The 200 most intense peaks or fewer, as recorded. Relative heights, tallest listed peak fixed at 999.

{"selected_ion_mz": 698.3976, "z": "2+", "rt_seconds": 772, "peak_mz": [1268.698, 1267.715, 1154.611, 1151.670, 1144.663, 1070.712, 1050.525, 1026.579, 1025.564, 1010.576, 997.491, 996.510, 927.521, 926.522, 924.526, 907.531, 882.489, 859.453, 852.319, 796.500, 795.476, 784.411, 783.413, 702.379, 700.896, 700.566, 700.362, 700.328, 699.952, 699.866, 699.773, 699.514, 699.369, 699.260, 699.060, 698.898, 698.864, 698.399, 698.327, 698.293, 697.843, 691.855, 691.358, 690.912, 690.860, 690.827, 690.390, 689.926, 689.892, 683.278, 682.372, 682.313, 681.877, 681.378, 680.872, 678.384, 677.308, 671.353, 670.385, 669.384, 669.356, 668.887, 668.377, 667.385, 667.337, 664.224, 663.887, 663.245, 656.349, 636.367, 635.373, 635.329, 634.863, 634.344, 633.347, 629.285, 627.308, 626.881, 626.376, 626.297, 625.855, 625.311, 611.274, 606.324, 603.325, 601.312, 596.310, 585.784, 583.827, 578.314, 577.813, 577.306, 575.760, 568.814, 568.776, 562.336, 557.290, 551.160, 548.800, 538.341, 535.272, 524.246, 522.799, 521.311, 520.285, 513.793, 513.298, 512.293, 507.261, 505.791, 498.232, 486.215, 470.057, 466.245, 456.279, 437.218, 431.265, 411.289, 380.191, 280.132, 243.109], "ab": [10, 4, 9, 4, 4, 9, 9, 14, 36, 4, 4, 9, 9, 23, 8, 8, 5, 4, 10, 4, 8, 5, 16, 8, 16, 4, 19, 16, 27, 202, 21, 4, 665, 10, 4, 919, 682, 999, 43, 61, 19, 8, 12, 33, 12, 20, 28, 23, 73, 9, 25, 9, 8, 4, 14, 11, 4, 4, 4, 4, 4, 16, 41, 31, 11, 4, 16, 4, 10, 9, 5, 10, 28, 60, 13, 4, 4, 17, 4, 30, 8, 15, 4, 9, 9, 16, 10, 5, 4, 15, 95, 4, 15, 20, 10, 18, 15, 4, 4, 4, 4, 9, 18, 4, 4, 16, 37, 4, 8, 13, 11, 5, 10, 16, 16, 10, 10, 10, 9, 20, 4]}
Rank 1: KLETEKEHLIR
Reliability: 99%
Modifications: none; Precursor error: -5.4 ppm; Bond coverage: 7 of 10; Precursor neutral mass: 1394.781 Da
Labelled peaks:
380.19	internal-EHL
513.30	y8²⁺
521.31	y4-NH3
524.25	internal-EKEH
538.34	y4
568.81	y9-H2O²⁺
577.81	y9²⁺
578.31	y9²⁺ iso1
601.31	b5
634.34	y10²⁺
667.39	y5
689.89	p-NH3²⁺
690.39	p-NH3²⁺ iso1
698.40	p²⁺
698.90	p²⁺ iso1
795.48	y6
924.53	y7
1025.56	y8
1154.61	y9
1267.72	y10

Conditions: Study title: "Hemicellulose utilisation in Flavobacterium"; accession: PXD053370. Source species: Flavobacterium sp. F52. The sample: strain: DSM2064 (UW101); material: whole cells; medium: minimal A medium with glucose. The digesting enzyme was trypsin. Which instrument? Orbitrap Fusion.